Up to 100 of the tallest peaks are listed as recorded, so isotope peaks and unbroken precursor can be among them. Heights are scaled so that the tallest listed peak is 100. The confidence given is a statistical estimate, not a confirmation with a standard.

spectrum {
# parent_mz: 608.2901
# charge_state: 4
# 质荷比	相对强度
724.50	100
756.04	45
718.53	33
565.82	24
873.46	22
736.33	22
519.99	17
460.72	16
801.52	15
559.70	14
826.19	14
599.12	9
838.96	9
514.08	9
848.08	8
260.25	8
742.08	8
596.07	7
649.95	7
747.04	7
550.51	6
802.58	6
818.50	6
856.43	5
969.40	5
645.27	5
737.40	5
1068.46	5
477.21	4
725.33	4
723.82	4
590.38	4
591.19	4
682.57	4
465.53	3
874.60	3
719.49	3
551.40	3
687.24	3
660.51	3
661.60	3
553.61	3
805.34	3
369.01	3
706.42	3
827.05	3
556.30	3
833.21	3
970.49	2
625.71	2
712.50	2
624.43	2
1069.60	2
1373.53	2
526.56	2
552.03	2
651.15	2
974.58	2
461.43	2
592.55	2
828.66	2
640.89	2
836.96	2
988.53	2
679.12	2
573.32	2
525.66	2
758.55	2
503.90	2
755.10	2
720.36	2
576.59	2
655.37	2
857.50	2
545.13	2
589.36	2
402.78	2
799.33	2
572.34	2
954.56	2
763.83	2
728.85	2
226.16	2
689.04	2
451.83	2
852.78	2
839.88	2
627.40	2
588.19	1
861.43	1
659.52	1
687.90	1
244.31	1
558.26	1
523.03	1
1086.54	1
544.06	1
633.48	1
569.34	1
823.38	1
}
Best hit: MIRDEIDTHFDHPSPTYDLK
Conf.: 99%
Modifications: none | Elemental formula: C107H160N28O35S | Theoretical neutral mass: 2429.1322 Da | Mass error: -0.4 ppm | Intensity explained: 58% | Cleavages seen: 8 of 19 | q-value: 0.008 | Source protein: Phytanoyl-CoA dioxygenase 1 (Os03g0708100, Q10E49) | Measured neutral mass: 2429.131 Da
Peak assignments:
260.25 → y2
736.33 → y6
460.72 → y8 2+
660.51 → y11 2+
519.99 → y13 3+
645.27 → b5
873.46 → b7
974.58 → b8
556.30 → b9 2+
1373.53 → b11
756.04 → b12 2+
848.08 → b14 2+
565.82 → b14 3+
724.50 → b18 3+
514.08 → y13-H2O 3+
856.43 → b7-NH3
838.96 → b14-H2O 2+
718.53 → b18-H2O 3+ or y6-H2O
737.40 → y6 isotope
857.50 → b7-NH3 isotope
874.60 → b7 isotope

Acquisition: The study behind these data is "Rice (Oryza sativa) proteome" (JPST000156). Sample source (organism): Oryza sativa. The sample: material: undifferentiated cultured cells; extract: tryptic digest. Proteins were digested with trypsin. Instrument | LTQ Orbitrap. The fragment scans are low resolution (about ±0.5 m/z).